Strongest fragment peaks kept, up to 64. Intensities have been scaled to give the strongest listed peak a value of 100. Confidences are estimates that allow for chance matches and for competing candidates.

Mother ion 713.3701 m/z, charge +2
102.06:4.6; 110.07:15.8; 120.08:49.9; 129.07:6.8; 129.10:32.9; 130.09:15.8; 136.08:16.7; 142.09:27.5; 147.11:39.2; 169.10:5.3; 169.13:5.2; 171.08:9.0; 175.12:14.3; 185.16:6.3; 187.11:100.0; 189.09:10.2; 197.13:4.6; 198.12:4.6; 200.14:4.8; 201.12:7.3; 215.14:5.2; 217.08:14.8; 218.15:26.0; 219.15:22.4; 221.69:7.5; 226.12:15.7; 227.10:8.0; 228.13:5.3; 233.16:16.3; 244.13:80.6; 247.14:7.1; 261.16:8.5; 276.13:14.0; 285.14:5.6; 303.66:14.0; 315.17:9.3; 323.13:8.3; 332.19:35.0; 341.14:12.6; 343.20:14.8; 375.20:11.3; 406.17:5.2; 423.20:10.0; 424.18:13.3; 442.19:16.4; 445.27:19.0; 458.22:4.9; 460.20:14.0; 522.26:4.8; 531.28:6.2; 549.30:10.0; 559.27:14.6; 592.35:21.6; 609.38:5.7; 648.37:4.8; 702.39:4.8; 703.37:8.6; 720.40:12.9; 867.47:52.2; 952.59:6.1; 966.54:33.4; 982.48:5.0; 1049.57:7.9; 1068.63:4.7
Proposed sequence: TDGK(+58.01)VFQFLNAK
How sure: favoured, 75%
Also possible: other, outside chance, 25%
Measured neutral mass: 1424.726 Da
Identified fragments: 120.08 F immonium, 129.10 y1-18, 130.09 y1-17, 147.11 y1, 189.09 a2, 200.14 y2-18, 201.12 y2-17, 217.08 b2, 218.15 y2, 315.17 y3-17, 332.19 y3, 343.20 int GK(+58.01)V, 375.20 int VFQ, 423.20 int FQF, 442.19 b4-18, 445.27 y4, 458.22 int DGK(+58.01)V, 460.20 b4, 531.28 a5, 559.27 b5, 592.35 y5, 703.37 y6-17, 720.40 y6, 867.47 y7, 966.54 y8

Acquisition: Species listed for the study: Caenorhabditis elegans and Homo sapiens. The sample was digested using trypsin. Measured on Q Exactive HF (HCD).